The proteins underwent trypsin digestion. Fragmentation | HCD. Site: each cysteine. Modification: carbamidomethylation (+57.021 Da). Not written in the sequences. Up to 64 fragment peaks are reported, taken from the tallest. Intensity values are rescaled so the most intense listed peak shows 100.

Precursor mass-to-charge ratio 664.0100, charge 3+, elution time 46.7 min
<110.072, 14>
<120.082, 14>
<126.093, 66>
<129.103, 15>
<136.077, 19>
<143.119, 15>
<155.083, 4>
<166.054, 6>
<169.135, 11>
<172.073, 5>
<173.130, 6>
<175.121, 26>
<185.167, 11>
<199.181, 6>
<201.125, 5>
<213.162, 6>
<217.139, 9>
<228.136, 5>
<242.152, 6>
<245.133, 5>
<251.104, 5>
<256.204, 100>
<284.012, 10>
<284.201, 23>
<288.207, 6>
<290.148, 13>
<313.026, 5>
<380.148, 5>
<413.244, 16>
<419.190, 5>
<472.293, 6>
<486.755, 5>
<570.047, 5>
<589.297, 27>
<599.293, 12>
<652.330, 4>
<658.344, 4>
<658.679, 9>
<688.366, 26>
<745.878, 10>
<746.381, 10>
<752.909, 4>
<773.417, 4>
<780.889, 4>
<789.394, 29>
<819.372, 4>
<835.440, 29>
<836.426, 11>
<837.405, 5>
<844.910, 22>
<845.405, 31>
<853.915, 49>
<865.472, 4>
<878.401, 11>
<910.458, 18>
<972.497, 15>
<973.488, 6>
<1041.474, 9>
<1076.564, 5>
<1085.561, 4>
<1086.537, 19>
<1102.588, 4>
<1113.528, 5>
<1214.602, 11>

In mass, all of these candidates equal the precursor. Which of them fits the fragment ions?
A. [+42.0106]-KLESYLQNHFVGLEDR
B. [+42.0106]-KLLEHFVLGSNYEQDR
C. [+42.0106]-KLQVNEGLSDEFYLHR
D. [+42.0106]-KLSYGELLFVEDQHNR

The peptide is [+42.0106]-KLESYLQNHFVGLEDR (A).

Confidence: 95%
Other candidates: K[+42.0106]LESYLQNHFVGLEDR, 5%
Fragment assignments for the leading candidate:
175.12  y1
290.15  y2
419.19  y3
589.30  y5
688.37  y6
835.44  y7
972.50  y8
486.76  y8^2
1086.54  y9
1214.60  y10
745.88  y12^2
789.39  y13^2
853.92  y14^2
910.46  y15^2
284.20  b2
413.24  b3
599.29  y10-17^2
780.89  y13-17^2
844.91  y14-18^2
845.41  y14-17^2
143.12  a1
256.20  a2
658.34  precursor-17^3
242.15  internal-LQ
251.10  internal-SY
380.15  internal-ESY
110.07  imm(H)
120.08  imm(F)
136.08  imm(Y)
658.68  precursor-17^3 M+1
746.38  y12^2 M+1